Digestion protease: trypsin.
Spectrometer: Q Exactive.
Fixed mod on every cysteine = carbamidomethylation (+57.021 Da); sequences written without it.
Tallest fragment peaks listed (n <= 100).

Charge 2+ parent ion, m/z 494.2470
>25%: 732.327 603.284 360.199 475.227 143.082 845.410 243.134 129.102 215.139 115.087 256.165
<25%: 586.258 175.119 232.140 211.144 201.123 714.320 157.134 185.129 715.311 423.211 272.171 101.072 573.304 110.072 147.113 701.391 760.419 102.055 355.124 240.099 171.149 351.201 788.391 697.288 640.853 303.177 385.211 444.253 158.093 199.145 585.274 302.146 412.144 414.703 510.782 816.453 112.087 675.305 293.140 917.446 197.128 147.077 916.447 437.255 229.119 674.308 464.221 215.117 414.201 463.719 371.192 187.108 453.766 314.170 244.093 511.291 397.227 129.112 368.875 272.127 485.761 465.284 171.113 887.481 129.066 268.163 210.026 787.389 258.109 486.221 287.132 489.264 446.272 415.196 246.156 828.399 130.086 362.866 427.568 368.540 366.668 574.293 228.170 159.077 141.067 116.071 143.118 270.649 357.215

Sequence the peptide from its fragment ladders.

The 2+ precursor ion, m/z 494.2470, has neutral mass 986.479 Da.

We read the y series from the C-terminus, starting from water plus a proton (19.018):
y1 175.119: +156.101 = R
y2 232.140: +57.021 = G
y3 303.177: +71.037 = A
y4 360.199: +57.022 = G
y5 475.227: +115.028 = D
y6 603.284: +128.057 = Q
y7 732.327: +129.043 = E
y8 845.410: +113.083 = L/I
y9 916.447: +71.037 = A
Delta (MH+ - last y): 71.04 = A

The b ions, taken from the N-terminus, build up from a proton (1.007):
b2 143.082: +142.075 = possibly A + A
b3 256.165: +113.083 = L/I
b4 385.211: +129.046 = E

Matched peptide: AALEQDGAGR. Calculated mass: 986.478 Da. Caveat: nothing in these steps tells L from I.

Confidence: 0.99
Annotated peaks: 101.072 imm Q, 102.055 imm E, 112.087 imm R-NH3, 115.087 a2, 129.066 int(GA), 129.112 imm R, 143.082 b2, 157.134 int(AL-CO), 158.093 y1-NH3, 175.119 y1, 185.129 int(AL), 215.117 y2-NH3, 215.139 int(LE-CO), 228.170 a3, 232.140 y2, 240.099 int(EQ-H2O), 243.134 int(LE), 244.093 int(QD), 256.165 b3, 258.109 int(EQ), 293.140 y6-H2O++, 302.146 y6++, 303.177 y3, 314.170 int(ALE), 357.215 a4, 360.199 y4, 366.668 y7++, 371.192 int(LEQ), 385.211 b4, 414.201 y8-H2O++, 423.211 y8++, 475.227 y5, 486.221 int(LEQD), 585.274 y6-H2O, 586.258 y6-NH3, 603.284 y6, 714.320 y7-H2O, 732.327 y7, 845.410 y8, 916.447 y9, 917.446 y9 isotope